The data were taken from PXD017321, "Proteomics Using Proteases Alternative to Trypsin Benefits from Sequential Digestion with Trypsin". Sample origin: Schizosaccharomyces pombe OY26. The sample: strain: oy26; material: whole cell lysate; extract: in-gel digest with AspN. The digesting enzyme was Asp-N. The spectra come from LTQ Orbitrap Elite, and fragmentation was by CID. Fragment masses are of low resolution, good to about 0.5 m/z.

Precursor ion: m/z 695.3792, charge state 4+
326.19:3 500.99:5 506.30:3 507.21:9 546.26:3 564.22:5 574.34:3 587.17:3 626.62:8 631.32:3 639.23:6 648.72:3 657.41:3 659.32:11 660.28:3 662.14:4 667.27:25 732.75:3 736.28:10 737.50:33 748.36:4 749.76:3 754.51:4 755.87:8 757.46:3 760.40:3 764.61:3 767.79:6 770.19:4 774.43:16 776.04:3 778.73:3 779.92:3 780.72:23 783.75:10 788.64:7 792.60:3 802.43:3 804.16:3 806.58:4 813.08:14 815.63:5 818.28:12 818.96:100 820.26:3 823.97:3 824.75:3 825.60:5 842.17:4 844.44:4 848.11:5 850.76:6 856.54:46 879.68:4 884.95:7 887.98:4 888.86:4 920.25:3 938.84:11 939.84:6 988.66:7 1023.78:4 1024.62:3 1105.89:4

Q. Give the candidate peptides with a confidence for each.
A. DPIDEYAVTQLKEFEGKKLVNITK, 99%

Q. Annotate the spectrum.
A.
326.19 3 b3
500.99 5 ?
506.30 3 ?
507.21 9 ?
546.26 3 ?
564.22 5 ?
574.34 3 y5
587.17 3 ?
626.62 8 ?
631.32 3 ?
639.23 6 ?
648.72 3 ?
657.41 3 ?
659.32 11 y17 3+
660.28 3 ?
662.14 4 ?
667.27 25 ?
732.75 3 ?
736.28 10 ?
737.50 33 y19 3+
748.36 4 ?
749.76 3 ?
754.51 4 ?
755.87 8 ?
757.46 3 ?
760.40 3 ?
764.61 3 ?
767.79 6 ?
770.19 4 ?
774.43 16 y20-H2O 3+ or y20-NH3 3+
776.04 3 ?
778.73 3 ?
779.92 3 ?
780.72 23 ?
783.75 10 ?
788.64 7 ?
792.60 3 ?
802.43 3 ?
804.16 3 ?
806.58 4 ?
813.08 14 ?
815.63 5 ?
818.28 12 ?
818.96 100 ?
820.26 3 ?
823.97 3 y14 2+
824.75 3 ?
825.60 5 b14 2+
842.17 4 ?
844.44 4 ?
848.11 5 ?
850.76 6 ?
856.54 46 y22 3+
879.68 4 ?
884.95 7 ?
887.98 4 y15 2+
888.86 4 ?
920.25 3 ?
938.84 11 y16 2+
939.84 6 ?
988.66 7 ?
1023.78 4 y18 2+
1024.62 3 ?
1105.89 4 ?